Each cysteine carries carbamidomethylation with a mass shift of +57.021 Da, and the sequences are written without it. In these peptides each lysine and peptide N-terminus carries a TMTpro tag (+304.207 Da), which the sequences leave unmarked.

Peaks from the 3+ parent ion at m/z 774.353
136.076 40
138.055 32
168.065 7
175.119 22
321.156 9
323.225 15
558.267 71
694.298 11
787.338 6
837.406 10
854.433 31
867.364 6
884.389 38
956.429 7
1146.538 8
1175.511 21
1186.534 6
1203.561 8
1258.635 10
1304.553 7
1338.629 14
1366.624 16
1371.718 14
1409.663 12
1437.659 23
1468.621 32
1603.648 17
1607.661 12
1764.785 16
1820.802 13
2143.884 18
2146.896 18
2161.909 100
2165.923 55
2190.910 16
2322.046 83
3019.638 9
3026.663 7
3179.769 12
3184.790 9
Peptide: YRDN[Deamidated]YEGYAPNDGYYR
Estimated probability: 95%
Mods: deamidation on N4
Formula: C98[13C]7H142N24[15N]2O34
Bonds covered: 10 of 15
Protein: Synaptic vesicle glycoprotein 2B (Sv2b, Q63564)
Species: Rattus norvegicus
Identified fragments:
175.119 → y1+
558.267 → y4+
787.338 → y6+
884.389 → y7+
1175.511 → y10+
1304.553 → y11+
854.433 → b4+
1146.538 → b6+
1203.561 → b7+
1366.624 → b8+
1437.659 → b9+
1820.802 → b13+
321.156 → y2-NH3+
867.364 → y7-NH3+
837.406 → b4-NH3+
1186.534 → b7-NH3+
1338.629 → a8+
1409.663 → a9+
136.076 → imm(Y)

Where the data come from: The sample analysed here came from Rattus norvegicus. Sample conditions: material: hippocampus; time: aged (70 weeks old at start); tmt mix: ethanol gavage and water gavage rats; fraction: 10. Digestion protease: trypsin. The measurements were made on Q Exactive HF.